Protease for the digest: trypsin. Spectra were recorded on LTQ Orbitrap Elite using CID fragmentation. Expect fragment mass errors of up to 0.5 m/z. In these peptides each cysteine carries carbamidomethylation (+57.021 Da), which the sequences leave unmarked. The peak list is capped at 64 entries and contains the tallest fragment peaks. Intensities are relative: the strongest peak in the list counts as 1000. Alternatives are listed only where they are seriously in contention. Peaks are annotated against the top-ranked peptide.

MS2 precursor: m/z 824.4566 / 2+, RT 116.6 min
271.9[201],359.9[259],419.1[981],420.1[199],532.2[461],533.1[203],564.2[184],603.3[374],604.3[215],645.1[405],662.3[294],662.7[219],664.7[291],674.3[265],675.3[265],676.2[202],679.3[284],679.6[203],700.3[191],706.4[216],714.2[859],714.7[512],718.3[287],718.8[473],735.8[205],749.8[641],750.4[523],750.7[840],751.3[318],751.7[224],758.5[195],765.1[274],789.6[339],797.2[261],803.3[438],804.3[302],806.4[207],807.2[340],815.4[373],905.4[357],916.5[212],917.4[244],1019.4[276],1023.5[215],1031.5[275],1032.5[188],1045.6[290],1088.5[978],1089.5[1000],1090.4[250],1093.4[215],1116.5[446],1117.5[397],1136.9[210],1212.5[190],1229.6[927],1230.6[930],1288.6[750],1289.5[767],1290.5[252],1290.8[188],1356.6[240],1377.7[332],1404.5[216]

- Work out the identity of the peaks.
  271.9 is y2, 419.1 is y3, 420.1 is y3 13C, 532.2 is y4, 533.1 is y4 13C, 603.3 is y5, 674.3 is y6, 718.8 is y13^2, 803.3 is y7, 815.4 is precursor-H2O^2, 916.5 is y8, 1031.5 is y9, 1032.5 is y9 13C, 1045.6 is b10, 1088.5 is y10, 1116.5 is b11, 1117.5 is b11 13C, 1229.6 is b12, 1288.6 is y12

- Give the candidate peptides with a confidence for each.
  LVFSLGDIEAAIFPR
Reliability: 0.99